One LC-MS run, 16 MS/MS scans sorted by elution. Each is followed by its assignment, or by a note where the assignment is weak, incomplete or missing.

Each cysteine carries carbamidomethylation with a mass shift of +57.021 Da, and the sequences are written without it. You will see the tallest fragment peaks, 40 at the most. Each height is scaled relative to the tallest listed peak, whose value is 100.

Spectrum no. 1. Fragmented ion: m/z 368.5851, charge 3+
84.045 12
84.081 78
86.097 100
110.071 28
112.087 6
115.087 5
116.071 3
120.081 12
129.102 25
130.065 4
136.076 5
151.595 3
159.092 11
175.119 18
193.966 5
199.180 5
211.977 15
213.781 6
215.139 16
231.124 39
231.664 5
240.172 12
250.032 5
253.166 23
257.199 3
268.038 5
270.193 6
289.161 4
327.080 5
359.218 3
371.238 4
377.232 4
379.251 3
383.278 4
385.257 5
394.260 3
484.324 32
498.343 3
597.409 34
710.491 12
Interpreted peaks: immonium L/I = 86.097 | immonium K-NH3 = 84.081 | immonium H = 110.071 | b2++ = 129.102 | y2 = 215.139 | y6 = 710.491 | b2-NH3 = 240.172 | y3 = 385.257 | b3-NH3 = 377.232 | y4 = 498.343 | b2 = 257.199 | b3 = 394.260
Candidates, best first:
1. KKHVLLR[Methyl]PV [45%]

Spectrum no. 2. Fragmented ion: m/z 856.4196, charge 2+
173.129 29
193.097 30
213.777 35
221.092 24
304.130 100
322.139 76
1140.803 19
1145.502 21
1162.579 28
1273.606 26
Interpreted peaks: b3-H2O = 304.130 | b3 = 322.139 | a2 = 193.097 | y11 = 1162.579 | y12-NH3 = 1273.606 | b2 = 221.092
Candidates, best first:
1. GYTVQGSDQKESANVK at M+1 [60%]

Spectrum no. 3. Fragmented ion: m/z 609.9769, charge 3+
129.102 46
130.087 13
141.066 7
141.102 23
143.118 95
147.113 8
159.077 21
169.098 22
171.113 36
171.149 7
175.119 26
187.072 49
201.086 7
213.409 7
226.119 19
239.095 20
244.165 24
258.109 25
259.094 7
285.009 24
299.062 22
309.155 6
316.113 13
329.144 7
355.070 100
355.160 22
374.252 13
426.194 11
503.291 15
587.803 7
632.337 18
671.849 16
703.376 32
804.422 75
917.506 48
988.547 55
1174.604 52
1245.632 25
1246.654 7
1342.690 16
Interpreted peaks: a2 = 143.118 | y7 = 804.422 | y11 = 1174.604 | internal-GE = 187.072 | y8 = 917.506 | b2 = 171.113 | y6 = 703.376 | y1 = 175.119 | internal-GE[Methyl]G = 258.109 | y12 = 1245.632 | internal-PA-CO = 141.102 | internal-EPAG = 355.160 | internal-PA = 169.098 | internal-GE-CO = 159.077 | internal-PAG = 226.119 | y5 = 632.337 | y13++ = 671.849 | y13 = 1342.690 | y4 = 503.291 | y3 = 374.252 | internal-GEE = 316.113 | y11++ = 587.803 | internal-EE = 259.094 | internal-AGE[Methyl]G = 329.144 | internal-GE[Methyl] = 201.086
Candidates, best first:
1. AVGEEPAGE[Methyl]GLTAEEKAR [50%]

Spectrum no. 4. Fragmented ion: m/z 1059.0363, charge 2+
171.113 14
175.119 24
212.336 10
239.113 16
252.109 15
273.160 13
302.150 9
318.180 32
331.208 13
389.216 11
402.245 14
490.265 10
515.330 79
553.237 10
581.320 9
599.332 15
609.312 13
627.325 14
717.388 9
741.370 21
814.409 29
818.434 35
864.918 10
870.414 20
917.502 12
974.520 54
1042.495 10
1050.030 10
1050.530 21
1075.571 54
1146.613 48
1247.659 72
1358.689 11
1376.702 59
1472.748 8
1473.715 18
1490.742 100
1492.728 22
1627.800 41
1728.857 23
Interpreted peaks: nothing assigned
Candidates, best first: unknown

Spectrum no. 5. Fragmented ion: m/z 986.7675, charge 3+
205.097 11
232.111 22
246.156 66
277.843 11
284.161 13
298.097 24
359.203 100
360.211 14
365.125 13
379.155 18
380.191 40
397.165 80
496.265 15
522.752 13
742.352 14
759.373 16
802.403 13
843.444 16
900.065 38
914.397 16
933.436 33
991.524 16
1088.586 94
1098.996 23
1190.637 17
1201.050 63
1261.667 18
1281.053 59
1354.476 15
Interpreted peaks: y3 = 359.203 | b3 = 397.165 | y21++ = 1201.050 | y22++ = 1281.053 | y6++ = 380.191 | y23+++ = 900.065 | internal-HC = 298.097 | y19++ = 1098.996 | a2 = 232.111 | b3-H2O = 379.155 | y8-NH3 = 914.397 | y6 = 759.373 | b11 = 1354.476 | y6-NH3 = 742.352 | y14++ = 802.403 | y9++ = 522.752 | internal-CGF = 365.125 | internal-GF = 205.097
Candidates, best first:
1. CVHCGFCTATCPTYVVLGDERDSPR at M+1 [90%]

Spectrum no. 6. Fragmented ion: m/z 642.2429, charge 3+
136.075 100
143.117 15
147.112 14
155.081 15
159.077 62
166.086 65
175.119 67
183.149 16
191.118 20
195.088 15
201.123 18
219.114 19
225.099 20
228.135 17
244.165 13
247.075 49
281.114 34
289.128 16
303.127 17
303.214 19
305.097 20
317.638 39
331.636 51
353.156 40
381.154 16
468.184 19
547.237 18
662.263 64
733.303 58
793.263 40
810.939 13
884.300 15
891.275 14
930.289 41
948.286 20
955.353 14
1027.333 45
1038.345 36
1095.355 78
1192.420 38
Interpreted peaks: y1 = 166.086 | b7 = 662.263 | a2 = 159.077 | b8 = 733.303 | b7++ = 331.636 | a4 = 353.156 | y8 = 793.263 | y13 = 1192.420 | y11 = 1038.345 | internal-HS = 225.099 | b5 = 468.184 | b6++ = 303.127 | b4 = 381.154 | internal-GH = 195.088 | internal-PG = 155.081
Candidates, best first:
1. DAGHSHGAPGGGMGGMGGMDF plus a sodium ion in place of a proton (+21.982 Da), site not determined [40%]

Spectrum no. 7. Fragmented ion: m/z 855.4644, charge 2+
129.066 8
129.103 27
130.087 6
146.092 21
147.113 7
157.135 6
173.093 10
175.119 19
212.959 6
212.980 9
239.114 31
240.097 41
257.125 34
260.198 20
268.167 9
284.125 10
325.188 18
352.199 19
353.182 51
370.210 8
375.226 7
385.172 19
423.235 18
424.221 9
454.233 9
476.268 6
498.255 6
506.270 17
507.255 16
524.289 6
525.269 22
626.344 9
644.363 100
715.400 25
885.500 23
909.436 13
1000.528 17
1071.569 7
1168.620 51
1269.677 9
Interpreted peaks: y6 = 644.363 | b3-NH3 = 353.182 | b2-NH3 = 240.097 | b2 = 257.125 | b2-H2O = 239.114 | y1-H2O = 129.103 | y7 = 715.400 | y9 = 885.500 | y2 = 260.198 | internal-APTD = 385.172 | b3-H2O = 352.199 | b4-H2O = 423.235 | y10 = 1000.528 | internal-AT = 173.093 | b4-NH3 = 424.221 | y13 = 1269.677 | b3 = 370.210 | y1 = 147.113 | y3 = 375.226 | y4 = 476.268 | y1-NH3 = 130.087 | internal-PATDL = 498.255
Candidates, best first:
1. QQLAAPTDGLAPATDLK [90%]

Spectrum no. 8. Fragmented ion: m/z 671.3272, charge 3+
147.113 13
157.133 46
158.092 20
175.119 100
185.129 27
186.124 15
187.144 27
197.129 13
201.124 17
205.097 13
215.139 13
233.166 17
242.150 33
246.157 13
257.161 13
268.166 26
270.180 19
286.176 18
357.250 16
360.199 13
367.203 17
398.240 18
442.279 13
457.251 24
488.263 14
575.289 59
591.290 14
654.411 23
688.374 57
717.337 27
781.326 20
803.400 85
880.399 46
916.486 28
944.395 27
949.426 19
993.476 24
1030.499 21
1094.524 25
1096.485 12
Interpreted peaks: y1 = 175.119 | y7 = 803.400 | y5 = 575.289 | y6 = 688.374 | y8 = 916.486 | y1-NH3 = 158.092 | b10 = 949.426 | internal-IS = 201.124 | internal-GK = 186.124 | y4 = 488.263 | y2 = 246.157 | b2 = 205.097 | y3 = 360.199 | b11 = 1096.485
Candidates, best first:
1. FGGKLN[Deamidated]GCGGFIDISQNAR [90%]

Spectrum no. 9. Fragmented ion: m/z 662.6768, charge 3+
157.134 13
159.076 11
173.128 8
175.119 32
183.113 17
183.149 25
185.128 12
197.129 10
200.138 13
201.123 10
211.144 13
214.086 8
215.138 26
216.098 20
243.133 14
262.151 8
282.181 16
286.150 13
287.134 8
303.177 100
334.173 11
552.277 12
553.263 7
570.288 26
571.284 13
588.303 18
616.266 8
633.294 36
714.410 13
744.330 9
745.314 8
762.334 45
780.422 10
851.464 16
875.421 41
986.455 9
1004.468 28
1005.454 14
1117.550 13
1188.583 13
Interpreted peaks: y2 = 303.177 | y6 = 762.334 | y7 = 875.421 | y5 = 633.294 | y1 = 175.119 | y8 = 1004.468 | b6-H2O = 570.288 | internal-LE-CO = 215.138 | internal-PI-CO = 183.149 | internal-NT = 216.098 | b6 = 588.303 | internal-VT-H2O = 183.113 | internal-PIA = 282.181 | b9-H2O = 851.464 | internal-LE = 243.133 | y9 = 1117.550 | a2 = 200.138 | internal-PI = 211.144 | y2-NH3 = 286.150 | y10 = 1188.583 | internal-IA-CO = 157.134 | internal-IA = 185.128 | internal-TG = 159.076 | b8-H2O = 780.422 | internal-VT = 201.123 | y6-H2O = 744.330 | y8-H2O = 986.455 | y6-NH3 = 745.314 | y5-NH3 = 616.266 | internal-VT-CO = 173.128
Candidates, best first:
1. QVTTGTPIALEIQ[Deamidated]NTDQR [99%]

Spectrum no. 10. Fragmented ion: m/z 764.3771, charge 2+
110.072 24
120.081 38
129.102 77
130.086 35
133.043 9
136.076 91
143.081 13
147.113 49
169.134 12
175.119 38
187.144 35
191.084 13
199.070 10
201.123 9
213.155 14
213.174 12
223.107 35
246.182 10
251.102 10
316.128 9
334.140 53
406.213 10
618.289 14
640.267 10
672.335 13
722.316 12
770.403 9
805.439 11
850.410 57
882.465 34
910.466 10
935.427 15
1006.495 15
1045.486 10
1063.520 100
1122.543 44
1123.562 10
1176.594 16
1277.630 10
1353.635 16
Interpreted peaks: y10 = 1063.520 | immonium Y = 136.076 | y1-H2O = 129.102 | y7 = 850.410 | b3-H2O = 334.140 | y1 = 147.113 | b11 = 1122.543 | y1-NH3 = 130.086 | a2 = 223.107 | y11 = 1176.594 | y9 = 1006.495 | y12 = 1277.630 | y3 = 406.213 | y5 = 640.267 | y2 = 246.182 | b2 = 251.102 | immonium C(cam) = 133.043
Candidates, best first:
1. YSTIGGVPLPDCVK, carrying a sodium ion in place of a proton (+21.982 Da) at an undetermined site [90%]

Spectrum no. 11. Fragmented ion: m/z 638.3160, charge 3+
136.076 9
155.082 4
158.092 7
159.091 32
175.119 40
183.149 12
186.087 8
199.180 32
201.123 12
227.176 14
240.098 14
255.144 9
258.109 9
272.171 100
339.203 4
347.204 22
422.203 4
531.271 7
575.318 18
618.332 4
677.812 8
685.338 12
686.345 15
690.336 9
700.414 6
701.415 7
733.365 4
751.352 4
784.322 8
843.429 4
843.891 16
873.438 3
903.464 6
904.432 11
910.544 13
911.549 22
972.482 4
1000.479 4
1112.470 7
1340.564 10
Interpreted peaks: y1 = 175.119 | a2 = 199.180 | y3 = 347.204 | y5 = 575.318 | y16++ = 843.891 | b2 = 227.176 | y6 = 690.336 | y13++ = 677.812 | y1-NH3 = 158.092 | y8 = 903.464 | y14++ = 751.352
Candidates, best first:
1. LIANFGTGVDNVDLDTAR, carrying a sodium ion in place of a proton (+21.982 Da) at an undetermined site [40%]

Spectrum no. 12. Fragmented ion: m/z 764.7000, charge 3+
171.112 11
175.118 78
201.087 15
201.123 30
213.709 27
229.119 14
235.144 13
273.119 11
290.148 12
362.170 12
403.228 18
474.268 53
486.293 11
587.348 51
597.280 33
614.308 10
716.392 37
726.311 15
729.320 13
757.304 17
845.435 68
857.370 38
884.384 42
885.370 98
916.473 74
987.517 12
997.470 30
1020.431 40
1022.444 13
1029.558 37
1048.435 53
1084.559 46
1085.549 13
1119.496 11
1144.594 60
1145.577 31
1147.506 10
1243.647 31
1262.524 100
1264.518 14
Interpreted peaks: b10 = 1262.524 | b7 = 885.370 | y1 = 175.118 | y8 = 916.473 | y7 = 845.435 | y10 = 1144.594 | b8 = 1048.435 | y4 = 474.268 | y5 = 587.348 | a8 = 1020.431 | a7 = 857.370 | y6 = 716.392 | y9 = 1029.558 | b5 = 597.280 | y11 = 1243.647 | internal-DI-CO = 201.123 | y3 = 403.228 | b6 = 757.304 | internal-AE = 201.087 | internal-DI = 229.119 | y2 = 290.148 | y2-NH3 = 273.119 | b9 = 1147.506
Candidates, best first:
1. RYYGGCQYVDIAEQ[Deamidated]LAIDR at M+1 [90%]

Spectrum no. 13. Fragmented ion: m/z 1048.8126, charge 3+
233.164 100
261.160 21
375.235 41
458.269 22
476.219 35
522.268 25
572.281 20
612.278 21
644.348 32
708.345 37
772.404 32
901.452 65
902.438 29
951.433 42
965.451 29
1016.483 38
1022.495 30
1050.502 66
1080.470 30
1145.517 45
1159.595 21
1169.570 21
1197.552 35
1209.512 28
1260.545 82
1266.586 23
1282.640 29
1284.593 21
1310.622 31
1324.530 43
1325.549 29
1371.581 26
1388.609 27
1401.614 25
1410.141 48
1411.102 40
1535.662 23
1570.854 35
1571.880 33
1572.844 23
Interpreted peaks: a2 = 233.164 | y10-CH4SO = 1260.545 | y7-CH4SO = 901.452 | b20-H2O++ = 1145.517 | y10 = 1324.530 | y3 = 375.235 | y5 = 708.345 | y6-CH4SO = 772.404 | y5-CH4SO = 644.348 | b12 = 1310.622 | y8 = 1080.470 | y7 = 965.451 | a12 = 1282.640 | y9 = 1209.512 | y4 = 522.268 | y12-CH4SO = 1535.662 | y4-CH4SO = 458.269 | b2 = 261.160
Candidates, best first:
1. FLPDQDRPNAGVFSFQDEDEQWM[Oxidation]SLR at M+1 [85%]

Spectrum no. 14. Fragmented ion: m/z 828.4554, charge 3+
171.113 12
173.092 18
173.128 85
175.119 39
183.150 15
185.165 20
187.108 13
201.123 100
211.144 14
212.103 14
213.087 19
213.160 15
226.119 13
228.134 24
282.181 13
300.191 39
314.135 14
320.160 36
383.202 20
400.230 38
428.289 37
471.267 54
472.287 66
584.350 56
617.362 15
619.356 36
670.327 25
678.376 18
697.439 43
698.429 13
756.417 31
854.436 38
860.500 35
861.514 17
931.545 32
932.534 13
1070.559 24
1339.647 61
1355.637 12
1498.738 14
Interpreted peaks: y5 = 584.350 | y4 = 471.267 | y6 = 697.439 | y1 = 175.119 | y3 = 400.230 | b3 = 320.160 | y7 = 860.500 | y8 = 931.545 | y3-NH3 = 383.202 | b2 = 173.092 | b6 = 617.362 | internal-LAP = 282.181
Candidates, best first:
1. TAFIALIKYQDGTQAYILAPQR at M+2 [60%]
2. TAFIALLKYEDGTQAYILAPQR at M+1 [25%]

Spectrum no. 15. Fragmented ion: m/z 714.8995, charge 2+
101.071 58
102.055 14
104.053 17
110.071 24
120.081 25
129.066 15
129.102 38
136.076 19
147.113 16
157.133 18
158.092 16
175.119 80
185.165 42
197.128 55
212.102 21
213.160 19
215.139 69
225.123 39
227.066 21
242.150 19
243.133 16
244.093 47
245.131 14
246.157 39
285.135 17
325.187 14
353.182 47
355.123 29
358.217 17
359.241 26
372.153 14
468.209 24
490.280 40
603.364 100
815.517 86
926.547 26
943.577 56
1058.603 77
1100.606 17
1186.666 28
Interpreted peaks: y5 = 603.364 | y7 = 815.517 | y1 = 175.119 | y9 = 1058.603 | a2 = 215.139 | immonium Q = 101.071 | y8 = 943.577 | b3-H2O = 353.182 | internal-QD = 244.093 | internal-VI-CO = 185.165 | y4 = 490.280 | b2-H2O = 225.123 | y2 = 246.157 | y10 = 1186.666 | y3 = 359.241 | y8-NH3 = 926.547 | b4-H2O = 468.209 | internal-VI = 213.160 | immonium M = 104.053 | internal-ILM = 358.217 | y1-NH3 = 158.092 | b2 = 243.133 | internal-LM = 245.131 | internal-QDQ = 372.153
Candidates, best first:
1. E[Methyl]VQDQVILMIAR [90%]

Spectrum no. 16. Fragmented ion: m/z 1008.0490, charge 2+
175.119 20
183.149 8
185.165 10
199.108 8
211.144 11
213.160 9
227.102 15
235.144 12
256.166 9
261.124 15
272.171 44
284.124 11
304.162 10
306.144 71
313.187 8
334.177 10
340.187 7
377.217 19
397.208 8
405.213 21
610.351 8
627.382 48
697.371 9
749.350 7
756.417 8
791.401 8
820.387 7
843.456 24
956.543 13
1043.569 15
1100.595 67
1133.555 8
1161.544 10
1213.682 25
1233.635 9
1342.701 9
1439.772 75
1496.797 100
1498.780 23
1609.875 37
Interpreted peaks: y14 = 1496.797 | y13 = 1439.772 | b3 = 306.144 | y10 = 1100.595 | y5 = 627.382 | y15 = 1609.875 | y11 = 1213.682 | y7 = 843.456 | b4 = 405.213 | y1 = 175.119 | a4 = 377.217 | internal-PE = 227.102 | y9 = 1043.569 | y8 = 956.543 | internal-GPE = 284.124 | internal-PL = 211.144 | internal-AYV = 334.177 | y2 = 304.162 | internal-VL-CO = 185.165 | internal-VL = 213.160 | y6 = 756.417 | internal-PE-CO = 199.108 | y5-NH3 = 610.351 | internal-PL-CO = 183.149 | internal-LGPE = 397.208 | internal-PEL = 340.187
Candidates, best first:
1. AAYVLGPELGSLSEPLIER at M+1 [99%]

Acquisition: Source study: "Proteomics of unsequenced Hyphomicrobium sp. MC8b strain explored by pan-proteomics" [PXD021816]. organism=Hyphomicrobium sp. MC8b. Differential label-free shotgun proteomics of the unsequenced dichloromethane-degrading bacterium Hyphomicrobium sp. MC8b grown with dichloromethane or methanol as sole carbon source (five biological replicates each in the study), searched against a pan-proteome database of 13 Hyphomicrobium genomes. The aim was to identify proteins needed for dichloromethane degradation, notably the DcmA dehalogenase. Sample conditions: strain: MC8b; material: cells; medium: mineral minimal medium; time: exponential phase; genome: PRJEB40967. Digest: trypsin. Spectrometer: Q Exactive HF.